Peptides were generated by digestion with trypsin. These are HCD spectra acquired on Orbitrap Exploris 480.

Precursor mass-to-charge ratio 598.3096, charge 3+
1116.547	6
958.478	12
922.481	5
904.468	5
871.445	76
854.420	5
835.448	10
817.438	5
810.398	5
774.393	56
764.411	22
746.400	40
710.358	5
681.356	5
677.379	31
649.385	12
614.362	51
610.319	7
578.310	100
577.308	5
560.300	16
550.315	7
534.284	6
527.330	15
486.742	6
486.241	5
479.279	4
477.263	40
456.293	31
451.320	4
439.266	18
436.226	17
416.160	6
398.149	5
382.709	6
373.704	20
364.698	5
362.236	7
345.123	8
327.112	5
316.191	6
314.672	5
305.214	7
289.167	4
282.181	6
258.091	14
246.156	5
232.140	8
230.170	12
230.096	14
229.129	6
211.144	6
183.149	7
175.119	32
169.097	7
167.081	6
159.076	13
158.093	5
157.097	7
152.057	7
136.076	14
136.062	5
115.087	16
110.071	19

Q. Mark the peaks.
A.
- y1 +R, 175.119
- y2 +A, 246.156
- y4 +PL, 456.293
- y5 +A, 527.330
- y6 +S, 614.362
- y7 +C(cam), 774.393
- y8 +P, 871.445
- y8²⁺, 436.226
- y9 +S, 958.478
- y11 +SA, 1116.547
- b1 +(tmtpro)-G, 362.236
- b2 +D, 477.263
- b3 +T, 578.310
- b4 +V, 677.379
- b5 +S, 764.411
- b6 +A, 835.448
- b7 +S, 922.481
- y1-NH3, 158.093
- y2-NH3, 229.129
- y4-NH3, 439.266
- y8-NH3, 854.420
- b3-H2O, 560.300
- b5-H2O, 746.400
- b6-H2O, 817.438
- b7-H2O, 904.468
- a3, 550.315
- a4, 649.385
- int SA, 159.076
- int AP, 169.097
- int PL-CO, 183.149
- int PL, 211.144
- int PC(cam)-CO, 230.096
- int PC(cam), 258.091
- int APL, 282.181
- int SPC(cam)-H2O, 327.112
- int SPC(cam), 345.123
- int ASPC(cam), 416.160
- cleaved tag, 305.214

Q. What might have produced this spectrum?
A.
  (tmtpro)-GDTVSASPC(cam)SAPLAR (very strong, 99%)

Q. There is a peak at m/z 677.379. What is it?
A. At m/z 677.379 the ion is b4, which denotes the first 4 residues (GDTV), charge 1+.